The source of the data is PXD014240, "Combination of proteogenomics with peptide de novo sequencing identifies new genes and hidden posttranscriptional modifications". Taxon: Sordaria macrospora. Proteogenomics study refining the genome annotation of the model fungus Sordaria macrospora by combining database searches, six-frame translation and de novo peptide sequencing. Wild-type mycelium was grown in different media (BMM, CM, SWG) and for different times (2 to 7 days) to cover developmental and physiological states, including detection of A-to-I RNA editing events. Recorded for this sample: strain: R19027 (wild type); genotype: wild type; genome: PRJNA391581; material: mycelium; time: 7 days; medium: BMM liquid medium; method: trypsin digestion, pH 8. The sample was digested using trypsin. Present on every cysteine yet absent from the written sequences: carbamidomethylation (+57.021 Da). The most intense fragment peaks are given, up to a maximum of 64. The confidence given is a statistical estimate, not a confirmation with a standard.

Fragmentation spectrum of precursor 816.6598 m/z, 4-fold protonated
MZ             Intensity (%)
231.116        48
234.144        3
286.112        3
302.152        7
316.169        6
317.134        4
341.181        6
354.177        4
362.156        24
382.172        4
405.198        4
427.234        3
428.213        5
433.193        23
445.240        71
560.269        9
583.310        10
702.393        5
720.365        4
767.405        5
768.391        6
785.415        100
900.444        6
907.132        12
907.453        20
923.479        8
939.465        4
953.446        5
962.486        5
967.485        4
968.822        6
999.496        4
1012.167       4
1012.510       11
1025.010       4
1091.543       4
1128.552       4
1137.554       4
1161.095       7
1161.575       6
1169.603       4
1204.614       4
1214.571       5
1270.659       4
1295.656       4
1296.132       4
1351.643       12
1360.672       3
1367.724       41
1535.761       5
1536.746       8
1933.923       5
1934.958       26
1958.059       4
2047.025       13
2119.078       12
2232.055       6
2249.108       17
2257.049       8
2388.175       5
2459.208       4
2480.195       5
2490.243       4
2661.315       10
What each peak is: 234.144 y2+ | 445.240 y4+ | 560.269 y5+ | 785.415 y7+ | 900.444 y8+ | 999.496 y9+ | 1169.603 y11+ | 1270.659 y12+ | 1367.724 y13+ | 2490.243 y23+ | 2661.315 y25+ | 231.116 b2+ | 362.156 b3+ | 433.193 b4+ | 427.234 y4-H2O+ | 428.213 y4-NH3+ | 767.405 y7-H2O+ | 768.391 y7-NH3+ | 405.198 a4+ | 286.112 internal-GGNG | 302.152 internal-VMA | 316.169 internal-MAI | 341.181 internal-DPK | 583.310 internal-PTGLVD
Assignment: MVMAIGGNGIDMDKVQVHPTGLVDPKDPNSK
How sure: good, 90%
Modifications: none; Formula: C139H231N39O45S3; Theoretical neutral mass: 3262.6148 Da; Error: -1.5 ppm; Matched intensity: 59%; Protein match: fumarate reductase (NADH) (SMACR_05782, A0A8S8ZKZ3); Species: Sordaria macrospora; Precursor neutral mass: 3262.610 Da; Residues whose order the peaks leave open: M1-V2, I5-G6, G7-N8, G9-H18, G21-L22, P25-K26, P28-N29, S30-K31